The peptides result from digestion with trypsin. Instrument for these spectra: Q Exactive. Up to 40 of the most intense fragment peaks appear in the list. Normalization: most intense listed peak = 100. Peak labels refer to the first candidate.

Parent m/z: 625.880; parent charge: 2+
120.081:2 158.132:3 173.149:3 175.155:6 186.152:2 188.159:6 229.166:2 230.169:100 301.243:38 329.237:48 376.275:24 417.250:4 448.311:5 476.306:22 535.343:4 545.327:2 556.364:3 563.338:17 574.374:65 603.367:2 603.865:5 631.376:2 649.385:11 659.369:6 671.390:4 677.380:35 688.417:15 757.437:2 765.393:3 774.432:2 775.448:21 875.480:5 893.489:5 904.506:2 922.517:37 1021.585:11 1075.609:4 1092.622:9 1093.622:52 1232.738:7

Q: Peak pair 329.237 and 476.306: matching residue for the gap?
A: The gap is 147.069, which matches phenylalanine (F), residue mass 147.068.

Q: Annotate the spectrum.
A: 376.275: y1, 574.374: y3, 688.417: y4, 775.448: y5, 922.517: y6, 329.237: b1, 476.306: b2, 563.338: b3, 677.380: b4, 774.432: b5, 875.480: b6, 556.364: y3-H2O, 671.390: y4-NH3, 757.437: y5-H2O, 904.506: y6-H2O, 545.327: b3-H2O, 659.369: b4-H2O, 301.243: a1, 448.311: a2, 535.343: a3, 649.385: a4, 120.081: F immonium, 230.169: tag ion

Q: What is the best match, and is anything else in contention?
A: (tmt)-VFSNPTK(tmt) 99%

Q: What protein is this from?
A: PLAT domain-containing protein (NEMVEDRAFT_v1g243173, A7S6B6), residues 142 to 148.

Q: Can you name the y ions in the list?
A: y1, y3, y4, y5 and y6.

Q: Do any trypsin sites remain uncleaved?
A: None present.